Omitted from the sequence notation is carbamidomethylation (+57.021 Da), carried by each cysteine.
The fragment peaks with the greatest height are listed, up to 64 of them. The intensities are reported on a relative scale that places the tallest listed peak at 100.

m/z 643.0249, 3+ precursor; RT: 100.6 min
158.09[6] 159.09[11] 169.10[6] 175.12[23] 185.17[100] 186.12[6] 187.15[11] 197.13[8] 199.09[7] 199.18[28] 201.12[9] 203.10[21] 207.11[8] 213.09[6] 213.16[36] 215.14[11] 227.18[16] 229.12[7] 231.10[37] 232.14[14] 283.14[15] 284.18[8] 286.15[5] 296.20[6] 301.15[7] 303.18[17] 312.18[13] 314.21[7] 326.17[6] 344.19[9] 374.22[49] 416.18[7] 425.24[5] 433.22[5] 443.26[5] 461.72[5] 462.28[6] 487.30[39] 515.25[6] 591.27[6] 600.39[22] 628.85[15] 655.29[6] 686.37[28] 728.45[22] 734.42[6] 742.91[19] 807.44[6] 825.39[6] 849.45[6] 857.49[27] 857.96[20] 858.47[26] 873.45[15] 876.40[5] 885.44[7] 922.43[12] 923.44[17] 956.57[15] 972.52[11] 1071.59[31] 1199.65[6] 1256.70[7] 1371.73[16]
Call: VITELN[Deamidated]GKDVEQLIAAGR (confident)
PTMs: deamidation on N6 | Formula: C83H143N23O29 | Precursor mass error: +5.5 ppm | Intensity explained: 78%
Fragment ions: 185.17 a2, 374.22 y4, 487.30 y5, 231.10 int(TE), 213.16 b2, 1071.59 y10, 199.18 int(LI-CO), 686.37 y13^2, 857.49 y8, 858.47 y16^2 iso1, 175.12 y1, 600.39 y6, 728.45 y7, 203.10 int(TE-CO), 857.96 y16^2, 742.91 y14^2, 303.18 y3, 227.18 int(LI), 1371.73 y13, 628.85 y12^2, 232.14 y2, 215.14 int(IT), 187.15 int(IT-CO), 201.12 int(LN[Deamidated]-CO), 344.19 int(ITE), 197.13 int(IT-H2O), 416.18 int(N[Deamidated]GKD), 301.15 int(N[Deamidated]GK), 229.12 int(LN[Deamidated]), 314.21 b3, 1256.70 y12, 186.12 int(GK), 158.09 y1-NH3, 849.45 y16-NH3^2, 296.20 b3-H2O, 326.17 int(ITE-H2O), 213.09 int(TE-H2O), 443.26 b4, 425.24 b4-H2O

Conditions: The origin of the sample is Bombyx mori. Sample conditions: material: whole animal; time: egg, freshly laid (white); stage: egg. Protein digestion was performed with trypsin. Spectra were acquired by HCD fragmentation; the instrument was Orbitrap Exploris 480.